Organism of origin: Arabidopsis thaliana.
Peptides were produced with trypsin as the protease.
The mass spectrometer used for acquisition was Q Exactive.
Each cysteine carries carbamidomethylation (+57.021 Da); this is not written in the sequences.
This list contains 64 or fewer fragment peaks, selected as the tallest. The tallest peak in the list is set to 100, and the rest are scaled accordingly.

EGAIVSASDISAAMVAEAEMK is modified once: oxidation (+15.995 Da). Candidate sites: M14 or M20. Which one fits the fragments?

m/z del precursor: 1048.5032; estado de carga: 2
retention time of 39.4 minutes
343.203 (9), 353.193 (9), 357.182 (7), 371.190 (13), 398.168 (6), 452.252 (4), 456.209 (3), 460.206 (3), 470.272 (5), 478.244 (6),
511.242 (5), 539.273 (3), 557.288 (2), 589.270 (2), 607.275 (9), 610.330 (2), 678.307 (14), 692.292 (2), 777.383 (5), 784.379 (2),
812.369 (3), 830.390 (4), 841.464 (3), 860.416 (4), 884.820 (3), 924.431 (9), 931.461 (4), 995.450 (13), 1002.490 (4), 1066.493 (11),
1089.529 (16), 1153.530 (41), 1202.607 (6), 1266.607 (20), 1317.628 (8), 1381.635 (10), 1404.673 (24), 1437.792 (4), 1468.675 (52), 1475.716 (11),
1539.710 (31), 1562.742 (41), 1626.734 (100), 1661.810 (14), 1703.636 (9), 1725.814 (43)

The modification is assigned to M14: EGAIVSASDISAAM(+15.99)VAEAEMK. Compatible with y5+ at 607.275, y6+ at 678.307 and y7+ at 777.383: M14. Not compatible: M20.

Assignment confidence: 99%
Matched peaks: 371.19 = b4+, 452.25 = b5-H2O+, 539.27 = b6-H2O+, 557.29 = b6+, 589.27 = y5-H2O+, 607.28 = y5+, 610.33 = b7-H2O+, 678.31 = y6+, 777.38 = y7+, 812.37 = b9-H2O+, 830.39 = b9+, 860.42 = y8-CH4SO+, 924.43 = y8+, 931.46 = y9-CH4SO+, 995.45 = y9+, 1002.49 = y10-CH4SO+, 1066.49 = y10+, 1089.53 = y11-CH4SO+, 1153.53 = y11+, 1202.61 = y12-CH4SO+, 1266.61 = y12+, 1317.63 = y13-CH4SO+, 1381.64 = y13+, 1404.67 = y14-CH4SO+, 1468.68 = y14+, 1539.71 = y15+, 1562.74 = y16-CH4SO+, 1626.73 = y16+, 1661.81 = y17-CH4SO+, 1725.81 = y17+